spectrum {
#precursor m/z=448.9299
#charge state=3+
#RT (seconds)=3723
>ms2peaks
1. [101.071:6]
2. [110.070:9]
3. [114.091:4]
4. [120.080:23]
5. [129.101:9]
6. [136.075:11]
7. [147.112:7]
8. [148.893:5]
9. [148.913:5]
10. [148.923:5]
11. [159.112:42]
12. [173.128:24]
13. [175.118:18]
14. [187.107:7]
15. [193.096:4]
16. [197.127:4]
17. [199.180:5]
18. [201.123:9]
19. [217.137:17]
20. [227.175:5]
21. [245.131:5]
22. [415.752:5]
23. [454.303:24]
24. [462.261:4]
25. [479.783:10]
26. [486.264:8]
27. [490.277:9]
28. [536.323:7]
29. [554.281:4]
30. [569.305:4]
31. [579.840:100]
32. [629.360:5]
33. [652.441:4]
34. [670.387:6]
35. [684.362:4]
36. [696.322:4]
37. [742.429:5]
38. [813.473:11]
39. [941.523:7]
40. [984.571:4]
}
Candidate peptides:
- SVSLQALRPAFR | 99%
PTMs: none; Explained intensity: 63%; From protein: Glycogen synthase, putative (TGME49_222800, S8FE85); Residues: 1928-1939; Species: Toxoplasma gondii; Precursor neutral mass: 1343.768 Da; Order not shown by the fragments: S1-V2, A6-R8, P9-F11
Fragment annotation:
- 579.840: y10^2
- 159.112: a2
- 173.128: internal-SL-CO
- 120.080: immonium F
- 175.118: y1
- 813.473: y7-NH3
- 479.783: y8^2
- 490.277: y4
- 201.123: internal-SL
- 941.523: y8-NH3
- 536.323: y9^2
- 187.107: b2
- 101.071: immonium Q
- 742.429: y6-NH3
- 415.752: y7^2

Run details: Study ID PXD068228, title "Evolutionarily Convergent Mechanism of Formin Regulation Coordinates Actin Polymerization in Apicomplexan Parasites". The sample comes from Toxoplasma gondii ME49. Sample conditions: strain: ME49; extract: in-gel tryptic digest. Peptides were generated by digestion with trypsin. Which instrument? Orbitrap Eclipse.